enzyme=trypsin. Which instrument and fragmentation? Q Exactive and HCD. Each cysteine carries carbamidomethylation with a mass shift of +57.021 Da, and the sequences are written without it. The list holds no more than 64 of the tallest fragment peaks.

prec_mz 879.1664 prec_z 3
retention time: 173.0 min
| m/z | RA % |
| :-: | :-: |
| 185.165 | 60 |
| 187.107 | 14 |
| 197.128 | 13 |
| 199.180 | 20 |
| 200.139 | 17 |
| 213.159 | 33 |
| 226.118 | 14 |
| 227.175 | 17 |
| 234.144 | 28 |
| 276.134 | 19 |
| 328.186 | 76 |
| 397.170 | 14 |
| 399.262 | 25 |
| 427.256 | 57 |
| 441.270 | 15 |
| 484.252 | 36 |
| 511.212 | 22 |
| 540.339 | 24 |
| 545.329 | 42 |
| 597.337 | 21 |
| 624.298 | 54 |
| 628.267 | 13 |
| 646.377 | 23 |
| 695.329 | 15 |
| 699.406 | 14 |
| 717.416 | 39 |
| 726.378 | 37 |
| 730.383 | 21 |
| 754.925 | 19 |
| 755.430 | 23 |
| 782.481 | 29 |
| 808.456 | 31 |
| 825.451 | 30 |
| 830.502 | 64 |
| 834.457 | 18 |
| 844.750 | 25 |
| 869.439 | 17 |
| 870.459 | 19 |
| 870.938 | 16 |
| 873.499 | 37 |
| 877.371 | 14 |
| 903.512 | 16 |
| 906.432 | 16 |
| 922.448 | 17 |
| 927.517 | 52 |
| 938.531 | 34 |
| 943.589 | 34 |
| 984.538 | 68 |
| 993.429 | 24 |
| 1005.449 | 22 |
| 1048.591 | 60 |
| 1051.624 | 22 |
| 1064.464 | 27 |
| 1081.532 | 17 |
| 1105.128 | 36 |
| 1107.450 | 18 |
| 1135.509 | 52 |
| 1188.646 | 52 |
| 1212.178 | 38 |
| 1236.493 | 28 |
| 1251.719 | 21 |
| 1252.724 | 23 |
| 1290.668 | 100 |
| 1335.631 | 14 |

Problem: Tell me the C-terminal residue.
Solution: Lysine, symbol K.

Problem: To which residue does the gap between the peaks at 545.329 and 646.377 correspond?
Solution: Observed 101.048, residue mass 101.048, matched to threonine (T).

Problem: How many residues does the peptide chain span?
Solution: The peptide has 24 residues.

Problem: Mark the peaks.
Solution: a2 at 185.165; int. IL-CO at 199.180; b2 at 213.159; int. PQ at 226.118; int. IL at 227.175; y2 at 234.144; b3 at 328.186; a4 at 399.262; b4 at 427.256; int. IDVL at 441.270; b5 at 540.339; y5 at 545.329; y6 at 646.377; y7-H2O at 699.406; y7 at 717.416; b7 at 782.481; y22^3 at 808.456; y8 at 830.502; parent-NH3^3 at 873.499; b16^2 at 903.512; y17^2 at 927.517; y9 at 943.589; y18^2 at 984.538; y19^2 at 1048.591; y20^2 at 1105.128; y22^2 at 1212.178

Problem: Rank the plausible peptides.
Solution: VIDVLKNPQLAEEDKILATPTLSK 99%